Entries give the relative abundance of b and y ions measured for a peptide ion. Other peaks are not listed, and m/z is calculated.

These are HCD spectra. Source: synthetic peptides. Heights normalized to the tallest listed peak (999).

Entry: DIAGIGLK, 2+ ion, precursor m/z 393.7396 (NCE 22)
229.118;200 "b_2"
300.155;20 "b_3"
317.218;30 "y_3"
336.226;10 "y_7++"
430.302;10 "y_4"
487.324;150 "y_5"
558.361;999 "y_6"

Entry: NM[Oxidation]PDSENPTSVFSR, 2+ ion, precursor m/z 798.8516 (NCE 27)
175.119;20 "y_1"
262.086;799 "b_2"
262.151;60 "y_2"
409.219;150 "y_3"
474.165;20 "b_4"
508.288;50 "y_4"
561.197;10 "b_5"
595.320;50 "y_5"
668.312;709 "y_12++"
690.240;30 "b_6"
696.367;20 "y_6"
741.830;70 "y_13++"
793.420;340 "y_7"
804.283;50 "b_7"
907.463;170 "y_8"
1036.506;60 "y_9"
1123.538;110 "y_10"
1238.565;40 "y_11"
1335.618;999 "y_12"

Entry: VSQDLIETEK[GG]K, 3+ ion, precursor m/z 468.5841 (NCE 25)
147.113;70 "y_1"
187.108;170 "b_2"
310.174;120 "y_4++"
315.166;20 "b_3"
374.695;50 "y_5++"
389.251;190 "y_2"
430.193;200 "b_4"
431.237;60 "y_6++"
518.293;170 "y_3"
543.277;539 "b_5"
545.293;30 "y_8++"
609.322;100 "y_9++"
619.341;759 "y_4"
652.838;330 "y_10++"
656.361;170 "b_6"
748.384;999 "y_5"
785.404;40 "b_7"
861.468;220 "y_6"
974.552;50 "y_7"
1089.579;130 "y_8"

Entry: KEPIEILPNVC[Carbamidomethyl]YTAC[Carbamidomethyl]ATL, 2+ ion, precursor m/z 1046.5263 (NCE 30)
132.102;40 "y_1"
233.150;200 "y_2"
258.145;130 "b_2"
304.187;30 "y_3"
464.217;140 "y_4"
468.282;130 "b_4"
535.254;30 "y_5"
597.324;140 "b_5"
647.347;60 "b_11++"
710.408;509 "b_6"
728.879;50 "b_12++"
779.403;150 "b_13++"
814.921;70 "b_14++"
823.492;999 "b_7"
959.396;30 "y_8"
980.979;40 "b_17++"
1034.588;130 "b_9"
1133.656;270 "b_10"
1269.560;200 "y_11"
1293.687;100 "b_11"
1382.644;40 "y_12"
1456.750;40 "b_12"
1628.835;30 "b_14"

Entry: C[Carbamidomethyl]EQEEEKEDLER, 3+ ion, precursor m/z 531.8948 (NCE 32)
175.119;350 "y_1"
290.081;466 "b_2"
304.162;166 "y_2"
395.209;316 "y_6++"
417.246;466 "y_3"
418.139;183 "b_3"
459.730;250 "y_7++"
524.251;200 "y_8++"
532.273;833 "y_4"
547.182;117 "b_4"
588.773;483 "y_9++"
652.802;549 "y_10++"
661.315;999 "y_5"
717.323;433 "y_11++"
789.410;283 "y_6"
805.267;33 "b_6"
918.453;166 "y_7"
1047.495;133 "y_8"
1176.538;50 "y_9"

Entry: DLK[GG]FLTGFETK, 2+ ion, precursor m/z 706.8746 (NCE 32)
147.113;70 "y_1"
229.118;30 "b_2"
248.160;200 "y_2"
366.208;20 "b_5++"
377.203;80 "y_3"
471.256;480 "b_3"
524.271;60 "y_4"
581.293;220 "y_5"
592.819;270 "y_9++"
618.325;70 "b_4"
649.361;30 "y_10++"
682.341;460 "y_6"
731.409;50 "b_5"
795.425;519 "y_7"
832.456;20 "b_6"
942.493;999 "y_8"
1165.589;20 "b_9"
1184.631;170 "y_9"